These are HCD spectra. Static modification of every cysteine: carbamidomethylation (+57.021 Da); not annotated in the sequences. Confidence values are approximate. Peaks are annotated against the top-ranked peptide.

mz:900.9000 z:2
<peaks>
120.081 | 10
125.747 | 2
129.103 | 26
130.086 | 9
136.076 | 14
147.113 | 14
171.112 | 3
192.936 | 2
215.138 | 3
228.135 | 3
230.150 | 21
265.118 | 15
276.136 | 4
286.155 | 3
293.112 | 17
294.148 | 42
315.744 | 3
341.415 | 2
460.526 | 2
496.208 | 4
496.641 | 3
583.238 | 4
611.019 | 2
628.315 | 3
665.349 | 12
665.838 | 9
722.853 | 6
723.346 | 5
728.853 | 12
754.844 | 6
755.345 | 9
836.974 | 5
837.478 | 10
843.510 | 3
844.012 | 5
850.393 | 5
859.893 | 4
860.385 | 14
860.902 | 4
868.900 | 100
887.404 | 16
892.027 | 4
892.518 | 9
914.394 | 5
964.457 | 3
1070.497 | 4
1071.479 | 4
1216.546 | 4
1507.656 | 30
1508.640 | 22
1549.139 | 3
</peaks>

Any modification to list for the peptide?
Yes. Modification(s): oxidation on M13.

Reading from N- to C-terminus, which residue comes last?
Lysine, symbol K.

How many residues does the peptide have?
Peptide length = 14 residues.

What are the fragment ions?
{"y1 +K": 147.113, "y2 +M[+15.9949]": 294.148, "y4 +SD": 496.208, "y5 +S": 583.238, "y8 +PSF": 914.394, "y9 +R": 1070.497, "y12++ +FQY": 754.844, "b2 +YE": 293.112, "b6": 887.404, "b8 +PS": 1071.479, "b12": 1507.656, "y1-H2O": 129.103, "y1-NH3": 130.086, "y2-CH4SO": 230.150, "y2-H2O": 276.136, "y8-CH4SO": 850.393, "y10-NH3": 1216.546, "a2": 265.118, "precursor-CH4SO++": 868.900, "imm F": 120.081, "imm Y": 136.076, "y12++ iso1": 755.345}

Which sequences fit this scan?
YEFQYRPSFSSDM[+15.9949]K - 0.99

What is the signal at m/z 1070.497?
The ion y9 gives the peak at m/z 1070.497; it corresponds to the last 9 residues (RPSFSSDMK), charge 1+.